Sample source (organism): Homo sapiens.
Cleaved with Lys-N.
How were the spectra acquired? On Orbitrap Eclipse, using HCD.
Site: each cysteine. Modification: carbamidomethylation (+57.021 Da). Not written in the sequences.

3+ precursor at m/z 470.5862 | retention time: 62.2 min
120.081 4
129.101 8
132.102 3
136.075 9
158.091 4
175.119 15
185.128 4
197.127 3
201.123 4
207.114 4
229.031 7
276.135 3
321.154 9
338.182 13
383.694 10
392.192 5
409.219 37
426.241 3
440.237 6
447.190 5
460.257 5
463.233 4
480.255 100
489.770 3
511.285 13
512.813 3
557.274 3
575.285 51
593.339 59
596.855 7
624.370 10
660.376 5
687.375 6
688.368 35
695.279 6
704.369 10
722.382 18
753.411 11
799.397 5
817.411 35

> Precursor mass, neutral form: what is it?
First m/z − 1.00728, then × 3: 1408.737 Da.

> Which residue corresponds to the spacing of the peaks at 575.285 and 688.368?
Measured gap 113.083 versus residue mass 113.084: a match to leucine or isoleucine (L/I).

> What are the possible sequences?
KM[Oxidation]ALDIEIAAYR
Match confidence: 99%

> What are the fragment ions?
y1 at 175.119, y2 at 338.182, y3 at 409.219, y4 at 480.255, y5 at 593.339, y6 at 722.382, b2 at 276.135, b4 at 460.257, b5 at 575.285, b6 at 688.368, b7 at 817.411, y1-NH3 at 158.091, y2-NH3 at 321.154, y3-NH3 at 392.192, y4-NH3 at 463.233, y6-H2O at 704.369, b5-CH4SO at 511.285, b5-H2O at 557.274, b6-CH4SO at 624.370, b7-CH4SO at 753.411, b7-H2O at 799.397, a6 at 660.376, int(AL) at 185.128, int(M[Oxidation]ALD) at 447.190, Y immonium at 136.075

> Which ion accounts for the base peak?
The ion y4 gives the peak at m/z 480.255; it corresponds to the last 4 residues (AAYR), charge 1+.